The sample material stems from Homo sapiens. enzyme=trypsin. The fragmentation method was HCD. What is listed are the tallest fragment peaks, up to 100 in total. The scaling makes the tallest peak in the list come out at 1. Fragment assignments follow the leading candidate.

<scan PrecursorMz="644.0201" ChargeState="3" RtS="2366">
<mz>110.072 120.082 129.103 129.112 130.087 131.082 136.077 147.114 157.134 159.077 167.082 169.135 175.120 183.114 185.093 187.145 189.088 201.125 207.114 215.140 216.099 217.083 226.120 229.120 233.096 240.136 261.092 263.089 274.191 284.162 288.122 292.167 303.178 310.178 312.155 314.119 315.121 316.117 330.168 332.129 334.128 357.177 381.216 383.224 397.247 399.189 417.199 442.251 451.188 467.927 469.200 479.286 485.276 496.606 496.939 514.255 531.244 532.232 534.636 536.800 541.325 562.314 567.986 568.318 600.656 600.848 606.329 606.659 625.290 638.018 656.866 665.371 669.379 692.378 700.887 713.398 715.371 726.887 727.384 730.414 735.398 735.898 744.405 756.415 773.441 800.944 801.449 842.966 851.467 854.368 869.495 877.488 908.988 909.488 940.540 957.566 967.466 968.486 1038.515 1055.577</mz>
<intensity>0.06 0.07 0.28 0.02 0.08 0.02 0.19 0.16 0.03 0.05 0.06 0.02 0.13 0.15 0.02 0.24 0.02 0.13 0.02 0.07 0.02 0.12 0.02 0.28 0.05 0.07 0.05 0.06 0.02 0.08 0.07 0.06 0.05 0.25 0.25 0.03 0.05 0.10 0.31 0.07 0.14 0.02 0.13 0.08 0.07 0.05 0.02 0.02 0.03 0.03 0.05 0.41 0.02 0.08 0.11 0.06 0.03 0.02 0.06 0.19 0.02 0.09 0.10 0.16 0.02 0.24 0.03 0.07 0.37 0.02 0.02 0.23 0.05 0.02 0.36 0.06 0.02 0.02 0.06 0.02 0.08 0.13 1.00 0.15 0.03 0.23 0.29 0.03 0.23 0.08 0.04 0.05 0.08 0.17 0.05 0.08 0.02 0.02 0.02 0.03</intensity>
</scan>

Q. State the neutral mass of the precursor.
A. The value is 1929.038 Da, the product of (m/z − 1.00728) and 3.

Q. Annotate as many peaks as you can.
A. 175.120 is y1, 303.178 is y2, 773.441 is y7, 957.566 is y9, 479.286 is y9++, 536.800 is y10++, 600.848 is y11++, 665.371 is y12++, 700.887 is y13++, 744.405 is y14++, 800.944 is y15++, 851.467 is y16++, 567.986 is y16+++, 908.988 is y17++, 606.329 is y17+++, 229.120 is b2, 330.168 is b3, 442.251 is y3-NH3, 541.325 is y4-NH3, 669.379 is y6-NH3, 756.415 is y7-NH3, 869.495 is y8-NH3, 940.540 is y9-NH3, 692.378 is y13-NH3++, 735.398 is y14-H2O++, 735.898 is y14-NH3++, 312.155 is b3-H2O, 514.255 is b10-NH3++, 727.384 is b15-H2O++, 201.125 is a2, 638.018 is prec-H2O+++, 131.082 is internal SA-CO, 159.077 is internal SA, 187.145 is internal TL-CO, 189.088 is internal DT-CO, 215.140 is internal TL, 216.099 is internal SGA, 217.083 is internal DT, 288.122 is internal SAE, 417.199 is internal DTLS, 568.318 is y16+++ M+1, 801.449 is y15++ M+1, 909.488 is y17++ M+1

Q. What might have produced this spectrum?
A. LDTLSAEKDALSGAVRQR
Match confidence: 99%